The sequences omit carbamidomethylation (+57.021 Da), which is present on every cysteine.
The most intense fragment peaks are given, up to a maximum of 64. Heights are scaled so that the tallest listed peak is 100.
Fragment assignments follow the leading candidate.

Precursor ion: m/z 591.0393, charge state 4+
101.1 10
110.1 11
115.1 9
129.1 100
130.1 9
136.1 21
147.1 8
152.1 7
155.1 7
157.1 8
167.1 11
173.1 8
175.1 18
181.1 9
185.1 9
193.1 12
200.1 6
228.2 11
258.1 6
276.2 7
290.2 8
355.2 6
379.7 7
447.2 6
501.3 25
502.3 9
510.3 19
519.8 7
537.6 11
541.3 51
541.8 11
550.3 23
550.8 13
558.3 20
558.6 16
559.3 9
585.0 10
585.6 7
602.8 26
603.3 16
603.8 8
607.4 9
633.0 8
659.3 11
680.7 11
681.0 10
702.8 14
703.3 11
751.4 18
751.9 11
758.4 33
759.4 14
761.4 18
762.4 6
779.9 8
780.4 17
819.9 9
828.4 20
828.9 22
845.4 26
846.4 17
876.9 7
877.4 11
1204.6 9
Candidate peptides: no reliable match
Neutral mass: 2360.128 Da

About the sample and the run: Species: Homo sapiens. Recorded for this sample: material: cultured cells (cell line). The mass spectrometer was Q Exactive HF. The fragment scans are low resolution (about ±0.5 m/z).